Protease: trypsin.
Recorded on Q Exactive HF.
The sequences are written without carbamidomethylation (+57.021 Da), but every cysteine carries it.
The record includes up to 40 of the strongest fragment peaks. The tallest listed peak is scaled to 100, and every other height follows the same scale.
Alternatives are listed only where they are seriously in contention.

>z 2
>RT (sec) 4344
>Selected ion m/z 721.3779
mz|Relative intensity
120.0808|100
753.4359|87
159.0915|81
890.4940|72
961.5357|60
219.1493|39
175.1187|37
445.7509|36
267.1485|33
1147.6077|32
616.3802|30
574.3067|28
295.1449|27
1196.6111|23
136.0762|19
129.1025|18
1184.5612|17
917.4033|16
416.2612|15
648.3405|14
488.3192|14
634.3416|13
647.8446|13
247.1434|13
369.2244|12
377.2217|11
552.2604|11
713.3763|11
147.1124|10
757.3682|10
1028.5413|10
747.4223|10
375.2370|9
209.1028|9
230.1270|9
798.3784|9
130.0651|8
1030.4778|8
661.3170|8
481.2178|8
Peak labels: immonium F = 120.0808; immonium W = 159.0915; y(1)+ = 175.1187; int(AH) = 209.1028; a(2)+ = 267.1485; b(2)+ = 295.1449; y(3)+ = 375.2370; y(6)++ = 377.2217; y(7)++ = 445.7509; b(3)+ = 481.2178; y(4)+ = 488.3192; b(4)+ = 552.2604; y(9)++ = 574.3067; y(5)+ = 616.3802; y(10)++ = 647.8446; y(10)++ iso1 = 648.3405; y(6)+ = 753.4359; y(7)+ = 890.4940; y(8)+ = 961.5357; y(9)+ = 1147.6077
Best match: FFWAHHQLTVR, 99%
Chemical formula: C70H96N20O14
Theoretical neutral mass: 1440.7415 Da
Backbone bonds with an ion: 9 of 10
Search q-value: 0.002
Observed mass: 1440.741 Da
Stretches of unproven order: T9-V10